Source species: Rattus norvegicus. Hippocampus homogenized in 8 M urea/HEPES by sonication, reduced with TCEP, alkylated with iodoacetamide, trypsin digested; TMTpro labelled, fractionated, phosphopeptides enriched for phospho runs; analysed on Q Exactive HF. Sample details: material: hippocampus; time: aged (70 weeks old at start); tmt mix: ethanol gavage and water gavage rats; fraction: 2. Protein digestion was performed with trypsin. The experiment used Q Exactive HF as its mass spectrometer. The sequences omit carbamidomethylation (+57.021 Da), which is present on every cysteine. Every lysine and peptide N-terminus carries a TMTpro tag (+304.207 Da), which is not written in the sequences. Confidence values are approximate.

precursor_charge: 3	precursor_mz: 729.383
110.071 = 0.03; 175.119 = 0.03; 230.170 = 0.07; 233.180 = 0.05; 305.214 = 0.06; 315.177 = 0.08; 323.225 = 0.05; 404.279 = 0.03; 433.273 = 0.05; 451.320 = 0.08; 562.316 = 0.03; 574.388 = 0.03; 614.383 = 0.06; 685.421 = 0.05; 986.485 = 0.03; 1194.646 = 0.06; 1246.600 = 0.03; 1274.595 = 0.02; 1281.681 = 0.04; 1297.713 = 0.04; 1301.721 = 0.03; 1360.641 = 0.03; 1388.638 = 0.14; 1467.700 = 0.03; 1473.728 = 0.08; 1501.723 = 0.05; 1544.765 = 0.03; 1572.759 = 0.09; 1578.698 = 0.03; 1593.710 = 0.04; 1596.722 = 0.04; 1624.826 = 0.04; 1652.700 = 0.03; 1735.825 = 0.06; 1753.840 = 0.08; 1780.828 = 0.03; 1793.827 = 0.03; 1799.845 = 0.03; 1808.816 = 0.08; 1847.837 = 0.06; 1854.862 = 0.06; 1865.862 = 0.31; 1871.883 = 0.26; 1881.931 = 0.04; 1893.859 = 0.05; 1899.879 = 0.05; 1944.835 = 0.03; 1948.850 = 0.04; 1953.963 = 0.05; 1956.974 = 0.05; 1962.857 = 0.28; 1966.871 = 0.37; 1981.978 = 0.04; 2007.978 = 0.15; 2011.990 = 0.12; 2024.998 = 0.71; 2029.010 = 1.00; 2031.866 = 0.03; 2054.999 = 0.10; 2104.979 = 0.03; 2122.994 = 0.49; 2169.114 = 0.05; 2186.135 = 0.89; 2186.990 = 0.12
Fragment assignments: nothing assigned
Top hit: unknown
Measured neutral mass: 2185.127 Da